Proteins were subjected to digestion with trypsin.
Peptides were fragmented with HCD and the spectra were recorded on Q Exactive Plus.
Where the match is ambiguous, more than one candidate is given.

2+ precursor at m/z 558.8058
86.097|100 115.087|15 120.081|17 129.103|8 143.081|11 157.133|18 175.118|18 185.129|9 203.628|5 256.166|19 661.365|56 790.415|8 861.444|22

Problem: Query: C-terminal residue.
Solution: It is arginine (R).

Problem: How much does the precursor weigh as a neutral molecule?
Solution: First m/z − 1.00728, then × 2: 1115.597 Da.

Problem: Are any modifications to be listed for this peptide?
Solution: No, there is none to report.

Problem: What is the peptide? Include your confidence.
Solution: AALAEPEFLR [firm]

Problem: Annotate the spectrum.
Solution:
86.097: imm. L/I
115.087: a2
120.081: imm. F
143.081: b2
157.133: internal AL-CO
175.118: y1
185.129: internal AL
256.166: b3
661.365: y5
790.415: y6
861.444: y7

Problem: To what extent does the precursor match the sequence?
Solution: A theoretical m/z of 558.8060 puts the error at -0.4 ppm.

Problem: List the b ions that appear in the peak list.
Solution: b2 and b3.